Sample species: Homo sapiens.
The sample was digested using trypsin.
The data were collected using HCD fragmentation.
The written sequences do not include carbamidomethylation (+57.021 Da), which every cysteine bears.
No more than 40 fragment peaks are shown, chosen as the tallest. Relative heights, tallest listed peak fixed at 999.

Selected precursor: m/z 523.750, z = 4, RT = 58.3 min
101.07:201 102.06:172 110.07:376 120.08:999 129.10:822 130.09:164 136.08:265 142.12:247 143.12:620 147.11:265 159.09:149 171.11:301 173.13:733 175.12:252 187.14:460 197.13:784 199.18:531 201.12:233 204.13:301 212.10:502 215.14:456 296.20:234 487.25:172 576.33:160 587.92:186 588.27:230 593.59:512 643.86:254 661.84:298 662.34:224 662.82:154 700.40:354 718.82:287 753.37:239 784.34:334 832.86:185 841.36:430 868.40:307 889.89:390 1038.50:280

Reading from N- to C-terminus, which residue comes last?
K (lysine).

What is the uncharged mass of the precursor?
Multiplying (m/z − 1.00728) by 4 gives a neutral mass of 2090.971 Da.

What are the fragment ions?
110.07 Imm-H; 120.08 Imm-F; 129.10 y1-H2O; 130.09 y1-NH3; 143.12 int(GI-CO); 147.11 y1; 159.09 y4+++; 171.11 int(GI); 173.13 int(TV-CO); 187.14 a2; 197.13 b2-H2O; 201.12 int(TV); 204.13 y2; 212.10 int(PN); 215.14 b2; 296.20 b3-H2O; 593.59 y15+++; 718.82 y12++; 753.37 y6; 784.34 y13++; 832.86 y14-NH3++; 841.36 y14++; 868.40 y7; 889.89 y15++; 1038.50 y9

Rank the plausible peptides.
ITVPNMTCHGIDFMRDGK
Match probability: 99%